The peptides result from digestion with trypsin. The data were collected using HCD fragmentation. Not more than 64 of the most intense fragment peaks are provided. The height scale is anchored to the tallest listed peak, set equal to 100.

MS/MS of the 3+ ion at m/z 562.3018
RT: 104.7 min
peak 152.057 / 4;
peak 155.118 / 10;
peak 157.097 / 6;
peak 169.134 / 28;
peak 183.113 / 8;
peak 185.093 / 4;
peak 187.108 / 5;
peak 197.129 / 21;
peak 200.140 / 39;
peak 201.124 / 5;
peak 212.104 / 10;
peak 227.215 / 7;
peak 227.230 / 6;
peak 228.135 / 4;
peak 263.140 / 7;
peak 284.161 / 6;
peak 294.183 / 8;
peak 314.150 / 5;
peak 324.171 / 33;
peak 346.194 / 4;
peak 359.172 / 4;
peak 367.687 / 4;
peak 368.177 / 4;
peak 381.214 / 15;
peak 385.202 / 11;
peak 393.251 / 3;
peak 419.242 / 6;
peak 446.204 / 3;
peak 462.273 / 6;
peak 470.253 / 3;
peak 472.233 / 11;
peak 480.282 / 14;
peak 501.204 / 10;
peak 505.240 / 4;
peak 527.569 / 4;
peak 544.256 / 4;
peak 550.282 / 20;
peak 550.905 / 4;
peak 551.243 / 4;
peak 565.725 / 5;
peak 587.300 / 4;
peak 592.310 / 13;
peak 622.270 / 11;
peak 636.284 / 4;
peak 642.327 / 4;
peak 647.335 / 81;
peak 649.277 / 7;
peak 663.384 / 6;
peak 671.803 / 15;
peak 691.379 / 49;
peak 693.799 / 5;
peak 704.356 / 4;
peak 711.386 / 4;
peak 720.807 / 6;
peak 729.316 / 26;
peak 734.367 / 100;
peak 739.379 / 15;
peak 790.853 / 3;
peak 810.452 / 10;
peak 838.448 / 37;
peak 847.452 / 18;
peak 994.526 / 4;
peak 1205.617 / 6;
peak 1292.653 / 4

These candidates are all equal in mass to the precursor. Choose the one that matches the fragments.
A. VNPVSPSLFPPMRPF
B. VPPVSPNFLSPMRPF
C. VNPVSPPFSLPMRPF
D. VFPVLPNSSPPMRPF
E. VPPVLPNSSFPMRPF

B: VPPVSPNFLSPMRPF. Matched b and y ion counts: 5 for A, 17 for B, 9 for C, 5 for D and 9 for E.

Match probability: 99%
Peak assignments: 263.140 y2 +PF | 419.242 y3 +R | 550.282 y4 +M | 647.335 y5 +P | 324.171 y5^2 | 734.367 y6 +S | 367.687 y6^2 | 847.452 y7 +L | 994.526 y8 +F | 1205.617 y10 +PN | 1292.653 y11 +S | 197.129 b2 +VP | 294.183 b3 +P | 393.251 b4 +V | 480.282 b5 +S | 691.379 b7 +PN | 838.448 b8 +F | 359.172 y6-NH3^2 | 462.273 b5-H2O | 169.134 a2 | 663.384 a7 | 810.452 a8 | 157.097 internal SP-CO | 183.113 internal LS-H2O | 185.093 internal SP | 187.108 internal VS | 201.124 internal LS | 212.104 internal PN | 284.161 internal PVS | 381.214 internal PPVS | 385.202 internal PMR | 446.204 internal SPNF | 472.233 internal SPMR | 592.310 internal PPVSPN | 642.327 internal PVSPNF